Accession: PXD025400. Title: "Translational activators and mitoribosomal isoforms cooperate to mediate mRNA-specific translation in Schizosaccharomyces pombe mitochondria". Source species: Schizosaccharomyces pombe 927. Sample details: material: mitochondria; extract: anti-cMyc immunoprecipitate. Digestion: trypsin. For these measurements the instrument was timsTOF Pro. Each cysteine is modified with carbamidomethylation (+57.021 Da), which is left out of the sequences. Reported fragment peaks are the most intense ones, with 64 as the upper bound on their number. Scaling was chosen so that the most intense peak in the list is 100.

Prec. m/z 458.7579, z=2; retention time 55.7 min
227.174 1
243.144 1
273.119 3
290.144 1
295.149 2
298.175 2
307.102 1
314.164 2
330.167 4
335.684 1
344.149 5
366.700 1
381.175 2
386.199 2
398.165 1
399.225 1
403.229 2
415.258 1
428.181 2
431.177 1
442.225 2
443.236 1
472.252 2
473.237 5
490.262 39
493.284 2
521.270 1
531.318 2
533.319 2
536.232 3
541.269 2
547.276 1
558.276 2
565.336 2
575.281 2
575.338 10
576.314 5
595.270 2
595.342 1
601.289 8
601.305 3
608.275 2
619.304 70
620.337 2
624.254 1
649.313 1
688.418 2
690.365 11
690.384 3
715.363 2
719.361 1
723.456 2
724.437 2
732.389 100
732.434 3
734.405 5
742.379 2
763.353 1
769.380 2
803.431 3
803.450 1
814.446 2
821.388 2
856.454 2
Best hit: AILESLDR (prob. 99%)
Theoretical neutral mass: 915.5025 Da
Precursor error: -1.4 ppm
Source protein: Protein transport protein sec24 (sec24, Q9UUI5)
Taxon: Schizosaccharomyces pombe
Peak annotations: 227.174 [internal-IL], 273.119 [y2-NH3], 290.144 [y2], 330.167 [internal-LES], 366.700 [y6++], 386.199 [y3-NH3], 403.229 [y3], 472.252 [y4-H2O], 473.237 [y4-NH3], 490.262 [y4], 601.289 [y5-H2O], 619.304 [y5], 715.363 [y6-NH3], 732.389 [y6]